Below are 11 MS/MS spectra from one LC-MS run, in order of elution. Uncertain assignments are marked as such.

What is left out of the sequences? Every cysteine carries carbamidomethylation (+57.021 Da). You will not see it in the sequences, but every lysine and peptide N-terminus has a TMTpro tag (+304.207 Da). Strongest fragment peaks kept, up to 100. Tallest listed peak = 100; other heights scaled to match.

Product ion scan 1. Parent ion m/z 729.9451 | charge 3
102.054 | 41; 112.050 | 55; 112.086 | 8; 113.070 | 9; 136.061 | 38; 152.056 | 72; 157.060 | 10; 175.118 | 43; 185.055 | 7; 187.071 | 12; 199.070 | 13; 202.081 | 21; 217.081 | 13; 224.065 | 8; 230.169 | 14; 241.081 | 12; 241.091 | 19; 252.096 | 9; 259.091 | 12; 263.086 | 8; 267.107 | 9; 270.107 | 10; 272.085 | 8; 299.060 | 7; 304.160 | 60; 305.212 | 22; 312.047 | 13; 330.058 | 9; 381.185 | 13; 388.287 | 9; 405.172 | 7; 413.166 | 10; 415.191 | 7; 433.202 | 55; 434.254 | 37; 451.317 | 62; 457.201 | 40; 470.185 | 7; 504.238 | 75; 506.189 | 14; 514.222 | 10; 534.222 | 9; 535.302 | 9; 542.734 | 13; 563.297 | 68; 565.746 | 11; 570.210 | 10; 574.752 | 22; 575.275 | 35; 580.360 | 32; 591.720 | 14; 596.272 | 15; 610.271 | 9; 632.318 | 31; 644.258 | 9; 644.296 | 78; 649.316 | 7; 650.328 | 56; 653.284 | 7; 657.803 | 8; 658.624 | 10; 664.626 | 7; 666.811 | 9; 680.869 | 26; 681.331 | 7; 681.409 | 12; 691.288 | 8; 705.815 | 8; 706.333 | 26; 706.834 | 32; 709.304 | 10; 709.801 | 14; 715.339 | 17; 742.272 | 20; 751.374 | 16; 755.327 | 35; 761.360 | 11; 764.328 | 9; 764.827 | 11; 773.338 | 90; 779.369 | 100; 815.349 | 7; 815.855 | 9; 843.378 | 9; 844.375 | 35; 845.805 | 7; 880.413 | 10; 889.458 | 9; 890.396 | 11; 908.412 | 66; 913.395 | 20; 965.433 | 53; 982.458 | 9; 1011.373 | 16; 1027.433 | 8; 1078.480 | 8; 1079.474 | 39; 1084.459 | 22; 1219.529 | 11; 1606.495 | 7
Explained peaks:
- 175.118: y1
- 304.160: y2
- 433.202: y3
- 504.238: y4
- 575.275: y5
- 742.272: y6
- 434.254: b1
- 563.297: b2
- 650.328: b3
- 779.369: b4
- 908.412: b5
- 965.433: b6
- 1079.474: b7
- 415.191: y3-H2O
- 644.296: y6-H3PO4
- 773.338: y7-H3PO4
- 844.375: y8-H3PO4
- 1011.373: y9-H3PO4
- 506.189: y9-H3PO4^2+
- 591.720: y11-H3PO4^2+
- 632.318: b3-H2O
- 761.360: b4-H2O
- 890.396: b5-H2O
- 1219.529: b9-H3PO4
- 535.302: a2
- 751.374: a4
- 880.413: a5
- 187.071: internal EG
- 199.070: internal ES-H2O
- 217.081: internal ES
- 241.081: internal EE-H2O
- 259.091: internal EE
- 102.054: imm E
- 112.086: imm R-NH3
- 305.212: intact tag
Top hit: EESEEGNS[Phospho]AES[Phospho]AAEER
Probability correct: 0.99

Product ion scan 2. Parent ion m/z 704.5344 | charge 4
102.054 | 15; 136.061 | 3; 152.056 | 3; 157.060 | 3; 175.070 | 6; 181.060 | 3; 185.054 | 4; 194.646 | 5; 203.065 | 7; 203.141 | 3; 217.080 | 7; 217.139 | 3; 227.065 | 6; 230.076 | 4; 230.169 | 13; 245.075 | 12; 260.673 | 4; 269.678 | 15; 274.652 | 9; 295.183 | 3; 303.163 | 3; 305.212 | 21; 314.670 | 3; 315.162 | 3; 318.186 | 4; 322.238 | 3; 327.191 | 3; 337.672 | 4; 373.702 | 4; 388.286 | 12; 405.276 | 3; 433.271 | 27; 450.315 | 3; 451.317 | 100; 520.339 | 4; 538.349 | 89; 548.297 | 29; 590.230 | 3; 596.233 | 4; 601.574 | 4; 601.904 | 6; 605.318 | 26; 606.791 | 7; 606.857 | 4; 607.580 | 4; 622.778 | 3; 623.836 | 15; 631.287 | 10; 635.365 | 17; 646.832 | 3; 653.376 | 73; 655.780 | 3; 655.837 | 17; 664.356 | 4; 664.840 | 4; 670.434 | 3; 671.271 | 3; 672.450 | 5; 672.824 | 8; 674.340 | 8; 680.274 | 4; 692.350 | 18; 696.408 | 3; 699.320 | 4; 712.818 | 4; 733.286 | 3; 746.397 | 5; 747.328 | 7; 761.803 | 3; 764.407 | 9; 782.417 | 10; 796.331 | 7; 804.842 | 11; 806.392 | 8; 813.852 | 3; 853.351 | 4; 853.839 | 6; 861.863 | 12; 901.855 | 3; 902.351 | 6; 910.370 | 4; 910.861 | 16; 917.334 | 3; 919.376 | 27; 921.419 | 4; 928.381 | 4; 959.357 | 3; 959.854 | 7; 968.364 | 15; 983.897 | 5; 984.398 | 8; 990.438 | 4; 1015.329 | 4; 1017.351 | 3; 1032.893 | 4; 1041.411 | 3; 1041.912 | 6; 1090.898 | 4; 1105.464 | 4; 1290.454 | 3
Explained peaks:
- 451.317: y1
- 538.349: y2
- 269.678: y2^2+
- 653.376: y3
- 327.191: y3^2+
- 782.417: y4
- 433.271: b1
- 548.297: b2
- 605.318: b3
- 1017.351: b14^2+
- 520.339: y2-H2O
- 260.673: y2-H2O^2+
- 635.365: y3-H2O
- 318.186: y3-H2O^2+
- 764.407: y4-H2O
- 674.340: b4-H3PO4
- 671.271: b9-H3PO4^2+
- 968.364: b14-H3PO4^2+
- 1032.893: b15-H3PO4^2+
- 405.276: a1
- 175.070: internal SD-CO
- 185.054: internal SD-H2O
- 203.065: internal SD
- 217.080: internal DE-CO
- 227.065: internal DE-H2O
- 230.076: internal ND
- 245.075: internal DE
- 102.054: imm E
- 305.212: intact tag
Top hit: QN[Deamidated]GS[Phospho]NDS[Phospho]DRYSDNDEDSK
Probability correct: 0.65
Other possibilities: something else (0.35)

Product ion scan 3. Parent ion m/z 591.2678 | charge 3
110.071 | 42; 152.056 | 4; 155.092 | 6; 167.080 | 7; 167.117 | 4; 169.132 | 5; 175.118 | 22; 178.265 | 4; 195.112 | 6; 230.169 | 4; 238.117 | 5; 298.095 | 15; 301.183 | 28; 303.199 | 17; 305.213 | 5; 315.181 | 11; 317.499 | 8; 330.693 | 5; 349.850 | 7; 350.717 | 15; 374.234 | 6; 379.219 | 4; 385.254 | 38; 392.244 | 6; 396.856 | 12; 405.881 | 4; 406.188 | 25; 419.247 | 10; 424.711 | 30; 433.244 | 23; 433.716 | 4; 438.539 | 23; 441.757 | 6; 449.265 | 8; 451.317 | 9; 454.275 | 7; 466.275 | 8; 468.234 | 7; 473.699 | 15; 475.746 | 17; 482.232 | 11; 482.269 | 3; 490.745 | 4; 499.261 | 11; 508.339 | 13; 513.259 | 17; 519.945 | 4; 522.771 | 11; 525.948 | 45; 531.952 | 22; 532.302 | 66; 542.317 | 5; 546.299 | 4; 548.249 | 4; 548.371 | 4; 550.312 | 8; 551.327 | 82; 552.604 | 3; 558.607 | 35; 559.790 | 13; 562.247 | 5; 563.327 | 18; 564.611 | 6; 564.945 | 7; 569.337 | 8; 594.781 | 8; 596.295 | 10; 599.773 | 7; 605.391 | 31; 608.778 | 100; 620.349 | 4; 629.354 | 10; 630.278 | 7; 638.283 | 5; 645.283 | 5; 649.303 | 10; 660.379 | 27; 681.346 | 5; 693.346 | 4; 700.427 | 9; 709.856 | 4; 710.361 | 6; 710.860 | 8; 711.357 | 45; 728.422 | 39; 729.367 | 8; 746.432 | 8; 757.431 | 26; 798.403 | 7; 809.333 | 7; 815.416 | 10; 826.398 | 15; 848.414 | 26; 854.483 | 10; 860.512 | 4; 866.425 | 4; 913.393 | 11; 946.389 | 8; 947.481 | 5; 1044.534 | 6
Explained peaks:
- 175.118: y1
- 385.254: y3
- 649.303: y5
- 809.333: y6
- 946.389: y7
- 473.699: y7^2+
- 392.244: b1
- 449.265: b2
- 630.278: b3
- 826.398: b5
- 482.232: b6^2+
- 562.247: b7^2+
- 454.275: y4-H3PO4
- 551.327: y5-H3PO4
- 711.357: y6-H3PO4
- 848.414: y7-H3PO4
- 424.711: y7-H3PO4^2+
- 947.481: y8-H3PO4
- 1044.534: y9-H3PO4
- 522.771: y9-H3PO4^2+
- 532.302: b3-H3PO4
- 629.354: b4-H3PO4
- 728.422: b5-H3PO4
- 433.244: b6-H3PO4^2+
- 513.259: b7-H3PO4^2+
- 645.283: b9-H3PO4^2+
- 798.403: a5
- 558.607: parent-H3PO4^3+
- 298.095: internal HC
- 110.071: imm H
- 305.213: intact tag
Top hit: SGT[Phospho]PVHCPS[Phospho]PIR
Probability correct: 0.99

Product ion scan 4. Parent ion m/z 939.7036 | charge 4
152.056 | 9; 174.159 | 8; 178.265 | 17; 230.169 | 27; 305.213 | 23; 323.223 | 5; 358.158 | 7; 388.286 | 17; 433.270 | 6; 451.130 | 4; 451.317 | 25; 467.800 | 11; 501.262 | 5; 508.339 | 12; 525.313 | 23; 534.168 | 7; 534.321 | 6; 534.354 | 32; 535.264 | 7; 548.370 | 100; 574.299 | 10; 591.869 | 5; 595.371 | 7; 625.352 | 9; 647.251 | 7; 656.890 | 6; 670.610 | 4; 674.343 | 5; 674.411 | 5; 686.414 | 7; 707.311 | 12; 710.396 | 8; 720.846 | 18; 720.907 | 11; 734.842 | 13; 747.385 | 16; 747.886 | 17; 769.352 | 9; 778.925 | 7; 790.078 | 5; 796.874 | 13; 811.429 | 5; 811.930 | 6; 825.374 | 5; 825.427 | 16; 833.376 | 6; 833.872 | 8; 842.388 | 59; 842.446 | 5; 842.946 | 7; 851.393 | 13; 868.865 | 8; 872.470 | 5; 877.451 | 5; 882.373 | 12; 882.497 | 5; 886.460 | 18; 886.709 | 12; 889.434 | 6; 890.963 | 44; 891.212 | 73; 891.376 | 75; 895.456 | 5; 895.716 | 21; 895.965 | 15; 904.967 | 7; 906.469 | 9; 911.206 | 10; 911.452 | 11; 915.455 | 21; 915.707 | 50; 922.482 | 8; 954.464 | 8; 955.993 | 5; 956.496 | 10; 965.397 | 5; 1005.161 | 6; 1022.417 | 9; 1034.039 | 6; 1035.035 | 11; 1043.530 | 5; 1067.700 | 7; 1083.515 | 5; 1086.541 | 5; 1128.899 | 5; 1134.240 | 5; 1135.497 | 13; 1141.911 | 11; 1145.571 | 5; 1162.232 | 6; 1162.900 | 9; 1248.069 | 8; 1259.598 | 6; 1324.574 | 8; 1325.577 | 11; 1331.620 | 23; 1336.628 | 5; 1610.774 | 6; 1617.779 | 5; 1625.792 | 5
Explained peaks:
- 451.317: y1
- 548.370: y2
- 1067.700: y4
- 534.354: y4^2+
- 591.869: y5^2+
- 720.907: y7^2+
- 842.446: y9^2+
- 954.464: y11^2+
- 433.270: b1
- 574.299: b4^2+
- 674.343: b6^2+
- 955.993: y12-H3PO4^2+
- 1034.039: y14-H3PO4^2+
- 467.800: b3-H3PO4^2+
- 525.313: b4-H3PO4^2+
- 625.352: b6-H3PO4^2+
- 747.385: b8-H3PO4^2+
- 825.427: b10-H3PO4^2+
- 305.213: intact tag
- 747.886: b8-H3PO4^2+ isotope
- 842.946: y9^2+ isotope
- 956.496: y12-H3PO4^2+ isotope
Top hit: QKS[Phospho]DAEEDGVTGS[Phospho]QDEEDSKPK
Probability correct: 0.85
Other possibilities: QKS[Phospho]DAEEDGVT[Phospho]GSQDEEDSKPK (0.15)
The fragments leave the site open.

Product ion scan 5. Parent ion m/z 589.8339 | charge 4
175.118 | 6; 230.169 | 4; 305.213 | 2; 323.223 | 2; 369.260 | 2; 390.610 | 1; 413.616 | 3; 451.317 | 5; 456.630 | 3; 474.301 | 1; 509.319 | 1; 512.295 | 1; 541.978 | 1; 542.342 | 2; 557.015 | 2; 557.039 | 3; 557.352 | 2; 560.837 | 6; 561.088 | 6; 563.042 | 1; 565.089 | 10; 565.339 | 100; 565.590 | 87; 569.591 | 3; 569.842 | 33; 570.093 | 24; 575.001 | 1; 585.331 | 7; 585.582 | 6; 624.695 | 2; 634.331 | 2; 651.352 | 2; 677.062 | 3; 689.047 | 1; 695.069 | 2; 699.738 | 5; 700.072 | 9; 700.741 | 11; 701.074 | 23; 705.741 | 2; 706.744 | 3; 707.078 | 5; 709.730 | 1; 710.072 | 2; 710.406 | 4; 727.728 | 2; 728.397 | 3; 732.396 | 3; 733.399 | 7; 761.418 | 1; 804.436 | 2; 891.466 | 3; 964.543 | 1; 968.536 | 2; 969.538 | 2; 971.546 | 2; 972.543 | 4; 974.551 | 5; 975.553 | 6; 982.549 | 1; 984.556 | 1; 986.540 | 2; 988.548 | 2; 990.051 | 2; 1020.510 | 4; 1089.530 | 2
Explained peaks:
- 175.118: y1
- 474.301: y4
- 634.331: y5
- 733.399: y6
- 804.436: y7
- 891.466: y8
- 1020.510: y9
- 369.260: b1^2+
- 390.610: b2^3+
- 541.978: b6^3+
- 575.001: b7^3+
- 1089.530: y10-H3PO4
- 761.418: y11-H3PO4^2+
- 565.339: parent-H3PO4^4+
- 585.331: parent-H2O^4+
- 585.582: parent-NH3^4+
- 305.213: intact tag
- 565.590: parent-H3PO4^4+ isotope
Top hit: KKS[Phospho]ESAVCSLVR
Probability correct: 0.95

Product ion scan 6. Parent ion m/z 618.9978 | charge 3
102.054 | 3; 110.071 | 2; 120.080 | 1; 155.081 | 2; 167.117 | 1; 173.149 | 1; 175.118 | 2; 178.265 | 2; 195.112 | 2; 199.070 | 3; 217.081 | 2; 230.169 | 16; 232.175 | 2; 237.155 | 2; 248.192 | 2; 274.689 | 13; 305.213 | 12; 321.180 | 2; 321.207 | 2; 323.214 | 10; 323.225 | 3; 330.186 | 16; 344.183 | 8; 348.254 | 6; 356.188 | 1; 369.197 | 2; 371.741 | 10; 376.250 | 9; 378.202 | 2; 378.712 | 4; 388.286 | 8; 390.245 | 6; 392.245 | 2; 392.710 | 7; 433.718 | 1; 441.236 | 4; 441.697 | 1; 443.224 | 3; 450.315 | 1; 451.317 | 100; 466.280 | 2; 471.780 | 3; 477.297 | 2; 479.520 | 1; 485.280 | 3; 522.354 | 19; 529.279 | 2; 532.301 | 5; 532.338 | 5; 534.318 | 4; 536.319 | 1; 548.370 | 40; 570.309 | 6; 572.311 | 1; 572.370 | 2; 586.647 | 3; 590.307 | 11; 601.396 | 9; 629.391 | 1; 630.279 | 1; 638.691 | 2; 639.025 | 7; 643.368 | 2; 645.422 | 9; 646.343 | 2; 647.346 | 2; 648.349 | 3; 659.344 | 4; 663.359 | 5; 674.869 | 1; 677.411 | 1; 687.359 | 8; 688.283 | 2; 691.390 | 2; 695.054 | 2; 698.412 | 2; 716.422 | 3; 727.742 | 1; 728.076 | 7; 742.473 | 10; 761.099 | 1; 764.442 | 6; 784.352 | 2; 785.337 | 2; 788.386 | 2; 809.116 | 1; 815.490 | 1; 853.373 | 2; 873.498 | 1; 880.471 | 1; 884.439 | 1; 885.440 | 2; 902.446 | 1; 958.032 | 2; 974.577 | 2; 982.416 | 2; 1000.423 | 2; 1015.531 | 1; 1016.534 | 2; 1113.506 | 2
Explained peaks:
- 451.317: y1
- 548.370: y2
- 274.689: y2^2+
- 645.422: y3
- 323.214: y3^2+
- 742.473: y4
- 371.741: y4^2+
- 536.319: y7^2+
- 630.279: b3
- 784.352: b5
- 1000.423: b7
- 1113.506: b8
- 532.301: b3-H3PO4
- 853.373: b6-H2O
- 902.446: b7-H3PO4
- 982.416: b7-H2O
- 1015.531: b8-H3PO4
- 155.081: internal PG
- 167.117: internal PP-CO
- 195.112: internal PP
- 199.070: internal SE-H2O
- 217.081: internal SE
- 102.054: imm E
- 305.213: intact tag
Top hit: GTS[Phospho]PGSELPPPK
Probability correct: 0.90
Other possibilities: GT[Phospho]SPGSELPPPK (0.10)
The fragments leave the site open.

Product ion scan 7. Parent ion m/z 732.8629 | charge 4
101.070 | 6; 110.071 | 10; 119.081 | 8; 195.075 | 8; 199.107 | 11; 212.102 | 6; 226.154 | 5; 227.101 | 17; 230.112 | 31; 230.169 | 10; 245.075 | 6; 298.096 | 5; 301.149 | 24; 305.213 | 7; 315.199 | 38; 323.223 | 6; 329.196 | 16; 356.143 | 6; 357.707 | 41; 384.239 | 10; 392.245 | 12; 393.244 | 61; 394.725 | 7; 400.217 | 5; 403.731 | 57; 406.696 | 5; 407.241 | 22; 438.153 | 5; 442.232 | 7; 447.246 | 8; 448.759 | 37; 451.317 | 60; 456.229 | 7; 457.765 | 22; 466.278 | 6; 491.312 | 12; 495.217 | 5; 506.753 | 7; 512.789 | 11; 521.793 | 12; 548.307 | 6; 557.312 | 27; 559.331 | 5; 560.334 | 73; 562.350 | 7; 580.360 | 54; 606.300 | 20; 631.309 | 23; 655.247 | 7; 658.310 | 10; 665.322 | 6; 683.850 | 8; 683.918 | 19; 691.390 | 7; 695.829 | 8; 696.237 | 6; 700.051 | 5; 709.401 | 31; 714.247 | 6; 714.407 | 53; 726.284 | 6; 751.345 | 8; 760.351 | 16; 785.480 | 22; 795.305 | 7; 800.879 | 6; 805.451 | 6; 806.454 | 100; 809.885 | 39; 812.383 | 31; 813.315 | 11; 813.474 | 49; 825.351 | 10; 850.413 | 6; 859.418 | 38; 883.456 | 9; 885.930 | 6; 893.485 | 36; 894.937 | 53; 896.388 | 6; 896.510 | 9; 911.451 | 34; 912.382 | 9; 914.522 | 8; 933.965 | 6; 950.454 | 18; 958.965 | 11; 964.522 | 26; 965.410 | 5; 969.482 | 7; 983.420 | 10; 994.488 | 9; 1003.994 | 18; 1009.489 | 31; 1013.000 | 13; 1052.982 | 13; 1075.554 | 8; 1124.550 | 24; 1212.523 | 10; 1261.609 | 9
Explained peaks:
- 451.317: y1
- 580.360: y2
- 709.401: y3
- 806.454: y4
- 403.731: y4^2+
- 893.485: y5
- 447.246: y5^2+
- 964.522: y6
- 1124.550: y7
- 1261.609: y8
- 631.309: y8^2+
- 695.829: y9^2+
- 760.351: y10^2+
- 809.885: y11^2+
- 859.418: y12^2+
- 894.937: y13^2+
- 958.965: y14^2+
- 1009.489: y15^2+
- 392.245: b1
- 491.312: b2
- 658.310: b3
- 812.383: b5
- 911.451: b6
- 562.350: y2-H2O
- 691.390: y3-H2O
- 394.725: y4-H2O^2+
- 751.345: y10-H2O^2+
- 800.879: y11-H2O^2+
- 850.413: y12-H2O^2+
- 885.930: y13-H2O^2+
- 950.454: y14-NH3^2+
- 560.334: b3-H3PO4
- 714.407: b5-H3PO4
- 813.474: b6-H3PO4
- 914.522: b7-H3PO4
- 994.488: b7-H2O
- 933.965: b15-H3PO4^2+
- 969.482: b16-H3PO4^2+
- 1013.000: b17-H3PO4^2+
- 1052.982: b17-H2O^2+
- 883.456: a6
- 199.107: internal PE-CO
- 212.102: internal TQ-H2O
- 227.101: internal PE
- 230.112: internal TQ
- 298.096: internal HC
- 301.149: internal TQA
- 356.143: internal PEE
- 400.217: internal VTQA
- 495.217: internal VEEH
- 101.070: imm Q
- 110.071: imm H
- 305.213: intact tag
Top hit: SVS[Phospho]PGVTQAVVEEHCASPEEK
Probability correct: 0.99

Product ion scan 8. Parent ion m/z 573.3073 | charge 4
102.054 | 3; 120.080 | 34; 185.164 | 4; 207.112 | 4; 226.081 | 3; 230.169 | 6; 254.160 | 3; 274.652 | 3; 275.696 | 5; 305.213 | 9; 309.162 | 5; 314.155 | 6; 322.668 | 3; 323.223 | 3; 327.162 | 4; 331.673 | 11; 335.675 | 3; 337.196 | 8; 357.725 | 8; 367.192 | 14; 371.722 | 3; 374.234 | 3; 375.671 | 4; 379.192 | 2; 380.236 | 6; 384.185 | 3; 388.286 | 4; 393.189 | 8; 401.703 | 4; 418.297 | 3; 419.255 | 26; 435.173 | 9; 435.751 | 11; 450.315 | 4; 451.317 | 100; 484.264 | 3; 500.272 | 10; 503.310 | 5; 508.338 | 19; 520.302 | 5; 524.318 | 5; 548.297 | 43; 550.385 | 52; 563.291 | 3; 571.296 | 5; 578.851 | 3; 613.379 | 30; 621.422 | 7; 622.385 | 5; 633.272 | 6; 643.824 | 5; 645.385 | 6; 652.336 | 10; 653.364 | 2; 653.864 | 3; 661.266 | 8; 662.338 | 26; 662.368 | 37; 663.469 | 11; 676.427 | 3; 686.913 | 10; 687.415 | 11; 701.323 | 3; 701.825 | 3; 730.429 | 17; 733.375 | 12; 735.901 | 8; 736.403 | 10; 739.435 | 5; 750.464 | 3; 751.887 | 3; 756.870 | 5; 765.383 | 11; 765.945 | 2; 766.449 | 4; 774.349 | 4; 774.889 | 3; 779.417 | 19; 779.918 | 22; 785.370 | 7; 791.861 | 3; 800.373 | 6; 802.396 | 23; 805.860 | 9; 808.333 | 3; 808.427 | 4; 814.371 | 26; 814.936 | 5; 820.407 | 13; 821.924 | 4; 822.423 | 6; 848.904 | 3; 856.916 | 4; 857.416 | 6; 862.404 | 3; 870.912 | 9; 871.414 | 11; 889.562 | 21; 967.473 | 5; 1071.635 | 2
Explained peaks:
- 451.317: y1
- 550.385: y2
- 275.696: y2^2+
- 663.469: y3
- 889.562: y5
- 662.368: y8^2+
- 735.901: y9^2+
- 779.417: y10^2+
- 814.936: y11^2+
- 419.255: b1
- 548.297: b2
- 662.338: b3
- 733.375: b4
- 820.407: b5
- 967.473: b6
- 701.323: b9^2+
- 814.371: b11^2+
- 870.912: b12^2+
- 613.379: y8-H3PO4^2+
- 653.364: y8-H2O^2+
- 686.913: y9-H3PO4^2+
- 730.429: y10-H3PO4^2+
- 765.945: y11-H3PO4^2+
- 802.396: b5-H2O
- 652.336: b9-H3PO4^2+
- 765.383: b11-H3PO4^2+
- 805.860: b11-NH3^2+
- 821.924: b12-H3PO4^2+
- 862.404: b12-NH3^2+
- 520.302: a2
- 254.160: internal PR
- 435.173: internal PRT[Phospho]
- 661.266: internal PRT[Phospho]PE
- 774.349: internal PRT[Phospho]PEL
- 102.054: imm E
- 120.080: imm F
- 305.213: intact tag
- 653.864: y8-H2O^2+ isotope
- 687.415: y9-H3PO4^2+ isotope
- 701.825: b9^2+ isotope
- 736.403: y9^2+ isotope
- 766.449: y11-H3PO4^2+ isotope
- 779.918: y10^2+ isotope
- 822.423: b12-H3PO4^2+ isotope
- 871.414: b12^2+ isotope
Top hit: NENASFPRT[Phospho]PELVK
Probability correct: 0.99

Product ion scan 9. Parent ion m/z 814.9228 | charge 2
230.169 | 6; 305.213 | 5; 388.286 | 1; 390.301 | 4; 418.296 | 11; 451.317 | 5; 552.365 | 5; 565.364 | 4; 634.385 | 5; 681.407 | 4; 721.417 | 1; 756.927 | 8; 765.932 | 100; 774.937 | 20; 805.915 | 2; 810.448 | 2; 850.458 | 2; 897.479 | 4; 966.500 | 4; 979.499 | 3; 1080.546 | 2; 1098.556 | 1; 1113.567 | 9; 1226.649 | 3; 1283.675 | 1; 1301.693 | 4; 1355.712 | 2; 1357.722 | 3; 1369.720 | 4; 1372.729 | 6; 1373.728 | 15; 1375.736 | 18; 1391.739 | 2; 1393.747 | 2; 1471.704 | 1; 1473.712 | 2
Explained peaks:
- 451.317: y1
- 552.365: y2
- 681.407: y3
- 810.448: y4
- 897.479: y5
- 418.296: b1
- 565.364: b2
- 966.500: y6-H3PO4
- 1113.567: y7-H3PO4
- 634.385: b3-H3PO4
- 721.417: b4-H3PO4
- 850.458: b5-H3PO4
- 979.499: b6-H3PO4
- 1080.546: b7-H3PO4
- 390.301: a1
- 765.932: parent-H3PO4^2+
- 805.915: parent-H2O^2+
- 305.213: intact tag
Top hit: LFS[Phospho]SEETK
Probability correct: 0.98

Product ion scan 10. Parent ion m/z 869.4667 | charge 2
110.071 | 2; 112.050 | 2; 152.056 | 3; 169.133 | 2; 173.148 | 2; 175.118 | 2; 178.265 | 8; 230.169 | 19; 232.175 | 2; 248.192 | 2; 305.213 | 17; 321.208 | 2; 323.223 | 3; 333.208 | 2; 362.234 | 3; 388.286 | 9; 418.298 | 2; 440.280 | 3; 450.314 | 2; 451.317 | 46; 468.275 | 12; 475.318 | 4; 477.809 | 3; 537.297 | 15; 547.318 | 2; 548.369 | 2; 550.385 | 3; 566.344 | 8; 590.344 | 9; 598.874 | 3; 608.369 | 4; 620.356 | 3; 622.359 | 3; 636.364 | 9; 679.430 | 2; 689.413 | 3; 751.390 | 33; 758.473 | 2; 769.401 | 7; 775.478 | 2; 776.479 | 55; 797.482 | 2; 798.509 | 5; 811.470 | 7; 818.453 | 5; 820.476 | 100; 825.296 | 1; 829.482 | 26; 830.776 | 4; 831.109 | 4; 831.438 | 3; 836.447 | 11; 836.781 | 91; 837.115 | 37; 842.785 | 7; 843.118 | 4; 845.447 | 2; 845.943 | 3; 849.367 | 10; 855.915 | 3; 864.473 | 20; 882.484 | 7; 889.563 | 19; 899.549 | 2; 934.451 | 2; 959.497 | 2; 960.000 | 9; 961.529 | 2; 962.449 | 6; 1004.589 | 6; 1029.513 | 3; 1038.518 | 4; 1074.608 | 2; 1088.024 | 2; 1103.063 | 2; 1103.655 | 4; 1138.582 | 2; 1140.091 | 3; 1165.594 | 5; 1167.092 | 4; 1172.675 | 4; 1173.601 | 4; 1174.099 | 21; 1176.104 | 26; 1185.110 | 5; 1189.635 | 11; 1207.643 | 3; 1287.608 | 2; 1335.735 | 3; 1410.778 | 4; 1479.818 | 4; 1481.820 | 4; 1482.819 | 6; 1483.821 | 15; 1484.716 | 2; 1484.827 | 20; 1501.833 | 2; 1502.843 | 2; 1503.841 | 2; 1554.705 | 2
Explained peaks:
- 451.317: y1
- 566.344: y2
- 679.430: y3
- 776.479: y4
- 889.563: y5
- 1004.589: y6
- 1103.655: y7
- 468.275: b1
- 849.367: b4
- 962.449: b5
- 1287.608: b8
- 758.473: y4-H2O
- 1172.675: y8-H3PO4
- 537.297: b2-H3PO4
- 636.364: b3-H3PO4
- 751.390: b4-H3PO4
- 864.473: b5-H3PO4
- 961.529: b6-H3PO4
- 1074.608: b7-H3PO4
- 1189.635: b8-H3PO4
- 440.280: a1
- 934.451: a5
- 820.476: parent-H3PO4^2+
- 305.213: intact tag
Top hit: YS[Phospho]VDIPLDK
Probability correct: 0.99

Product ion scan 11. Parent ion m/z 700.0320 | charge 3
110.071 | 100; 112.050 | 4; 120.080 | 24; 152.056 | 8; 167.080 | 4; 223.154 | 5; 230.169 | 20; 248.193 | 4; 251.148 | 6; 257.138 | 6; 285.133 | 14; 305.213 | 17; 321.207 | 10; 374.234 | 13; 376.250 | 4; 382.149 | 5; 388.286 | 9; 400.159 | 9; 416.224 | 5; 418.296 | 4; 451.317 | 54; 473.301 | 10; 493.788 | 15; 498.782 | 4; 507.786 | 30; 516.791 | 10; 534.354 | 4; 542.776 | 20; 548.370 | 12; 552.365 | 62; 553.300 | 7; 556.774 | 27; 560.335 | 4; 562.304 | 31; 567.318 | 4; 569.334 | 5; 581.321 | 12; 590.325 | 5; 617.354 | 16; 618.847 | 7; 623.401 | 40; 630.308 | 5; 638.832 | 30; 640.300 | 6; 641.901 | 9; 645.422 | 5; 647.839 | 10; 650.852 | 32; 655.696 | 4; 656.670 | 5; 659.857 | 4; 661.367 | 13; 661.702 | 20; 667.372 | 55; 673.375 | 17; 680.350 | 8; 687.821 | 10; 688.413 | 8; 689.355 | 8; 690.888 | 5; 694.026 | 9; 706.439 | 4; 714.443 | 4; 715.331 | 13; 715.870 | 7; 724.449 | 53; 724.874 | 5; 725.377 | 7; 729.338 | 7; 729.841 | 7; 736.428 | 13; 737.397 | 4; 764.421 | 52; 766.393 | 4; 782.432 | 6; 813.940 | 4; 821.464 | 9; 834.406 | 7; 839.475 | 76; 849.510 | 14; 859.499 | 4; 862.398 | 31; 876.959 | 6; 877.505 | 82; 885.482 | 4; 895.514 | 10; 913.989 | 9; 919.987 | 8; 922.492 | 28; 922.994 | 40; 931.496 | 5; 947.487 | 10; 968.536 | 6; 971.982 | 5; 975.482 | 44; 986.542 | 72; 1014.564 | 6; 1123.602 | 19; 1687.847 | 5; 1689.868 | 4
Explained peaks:
- 451.317: y1
- 552.365: y2
- 623.401: y3
- 724.449: y4
- 839.475: y5
- 986.542: y6
- 1123.602: y7
- 562.304: y7^2+
- 618.847: y8^2+
- 813.940: y12^2+
- 715.331: b4
- 862.398: b5
- 975.482: b6
- 556.774: b7^2+
- 630.308: b8^2+
- 687.821: b9^2+
- 534.354: y2-H2O
- 706.439: y4-H2O
- 821.464: y5-H2O
- 968.536: y6-H2O
- 553.300: y7-H2O^2+
- 473.301: b2-H3PO4
- 560.335: b3-H3PO4
- 640.300: b3-H2O
- 617.354: b4-H3PO4
- 877.505: b6-H3PO4
- 1014.564: b7-H3PO4
- 507.786: b7-H3PO4^2+
- 581.321: b8-H3PO4^2+
- 638.832: b9-H3PO4^2+
- 689.355: b10-H3PO4^2+
- 729.338: b10-H2O^2+
- 724.874: b11-H3PO4^2+
- 834.406: a5
- 947.487: a6
- 667.372: parent-H3PO4^3+
- 694.026: parent-H2O^3+
- 223.154: internal LH-CO
- 251.148: internal LH
- 257.138: internal HF-CO
- 285.133: internal HF
- 400.159: internal HFD
- 110.071: imm H
- 120.080: imm F
- 305.213: intact tag
- 725.377: b11-H3PO4^2+ isotope
- 729.841: b10-H2O^2+ isotope
Top hit: S[Phospho]VSGFLHFDTATK
Probability correct: 0.99

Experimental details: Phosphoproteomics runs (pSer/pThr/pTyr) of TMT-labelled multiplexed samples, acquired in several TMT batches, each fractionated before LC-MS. TMT-labelled peptides enriched for phosphopeptides (pS/pT/pY), fractionated, analysed by LC-MS with a 180 min gradient. Conditions of this sample: fraction: 1. The digesting enzyme was trypsin. Fragmentation mode: HCD.